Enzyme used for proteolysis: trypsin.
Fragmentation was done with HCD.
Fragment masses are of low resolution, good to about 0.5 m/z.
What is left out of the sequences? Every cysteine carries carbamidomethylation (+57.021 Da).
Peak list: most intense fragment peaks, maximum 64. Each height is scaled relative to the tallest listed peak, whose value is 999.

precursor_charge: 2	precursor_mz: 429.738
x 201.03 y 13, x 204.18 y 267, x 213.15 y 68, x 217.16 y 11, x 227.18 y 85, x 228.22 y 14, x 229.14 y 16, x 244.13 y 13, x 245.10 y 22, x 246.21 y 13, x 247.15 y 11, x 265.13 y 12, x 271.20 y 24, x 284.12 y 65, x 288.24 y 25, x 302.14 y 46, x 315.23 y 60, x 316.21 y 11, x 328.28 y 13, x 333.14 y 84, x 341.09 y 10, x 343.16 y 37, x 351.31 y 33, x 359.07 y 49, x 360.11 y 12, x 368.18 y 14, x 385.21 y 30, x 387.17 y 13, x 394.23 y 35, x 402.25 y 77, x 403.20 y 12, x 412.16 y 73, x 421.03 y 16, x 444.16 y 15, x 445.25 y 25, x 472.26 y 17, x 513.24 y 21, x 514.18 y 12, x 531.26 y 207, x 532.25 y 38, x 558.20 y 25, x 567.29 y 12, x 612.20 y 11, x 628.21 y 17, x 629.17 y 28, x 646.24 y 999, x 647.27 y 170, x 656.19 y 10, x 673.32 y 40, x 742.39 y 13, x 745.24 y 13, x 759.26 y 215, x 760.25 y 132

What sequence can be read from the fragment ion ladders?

At charge 2+, a precursor m/z of 429.738 gives a neutral mass of 857.461 Da.

Beginning at water plus a proton (19.018), read the y ions from the C-terminus:
y2 288.24: +269.22 = a gap that fits L/I + R (order open)
y3 402.25: +114.01 = N
y4 531.26: +129.01 = E
y5 646.24: +114.98 = D
y6 759.26: +113.02 = L/I
MH+ - last y ion: 99.21 = V

From these steps alone: VLDEN(269.22 Da). Leu and Ile weigh the same, so both are written L.

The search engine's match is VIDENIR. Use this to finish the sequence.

269.22 Da is IR, whose residues add up to 269.185.
Whole peptide: calculated 857.461 Da, measured 857.461.

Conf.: 0.99
Annotated peaks: 646.24 is y5, 759.26 is y6, 531.26 is y4, 647.27 is y5 isotope, 760.25 is y6 isotope, 402.25 is y3, 213.15 is b2, 532.25 is y4 isotope, 385.21 is y3-NH3, 629.17 is y5-NH3, 288.24 is y2, 271.20 is y2-NH3, 513.24 is y4-H2O, 403.20 is y3 isotope